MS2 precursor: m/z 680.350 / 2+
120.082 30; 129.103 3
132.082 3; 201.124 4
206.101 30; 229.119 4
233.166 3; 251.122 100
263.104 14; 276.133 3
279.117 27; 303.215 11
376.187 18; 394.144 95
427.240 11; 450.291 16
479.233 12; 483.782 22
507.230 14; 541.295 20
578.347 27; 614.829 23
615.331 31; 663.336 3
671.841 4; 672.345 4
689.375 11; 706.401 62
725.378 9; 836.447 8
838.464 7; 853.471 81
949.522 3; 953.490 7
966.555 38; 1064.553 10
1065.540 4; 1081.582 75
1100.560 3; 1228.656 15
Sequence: MFDLFQQFRK
Assignment confidence: very high, 99%
Modified residues: none; Molecular formula: C64H94N16O15S; Intensity explained: 90%; Bond coverage: 7 of 9; Neutral mass: 1358.685 Da
Peak assignments: 251.122: a2, 394.144: b3, 853.471: y6, 1081.582: y8, 706.401: y5, 966.555: y7, 615.331: y9++ isotope, 120.082: imm F, 578.347: y4, 279.117: b2, 614.829: y9++, 483.782: y7++, 541.295: y8++, 376.187: int(FDL), 1228.656: y9, 507.230: b4, 263.104: int(FD), 479.233: a4, 427.240: y6++, 303.215: y2, 689.375: y5-NH3, 1064.553: y8-NH3, 836.447: y6-NH3, 672.345: prec-NH3++ isotope, 201.124: int(DL-CO), 229.119: int(DL), 671.841: prec-NH3++, 129.103: y1-H2O, 276.133: int(FQ), 949.522: y7-NH3

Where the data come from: Sample organism: Homo sapiens. Note that fragmentation was by HCD.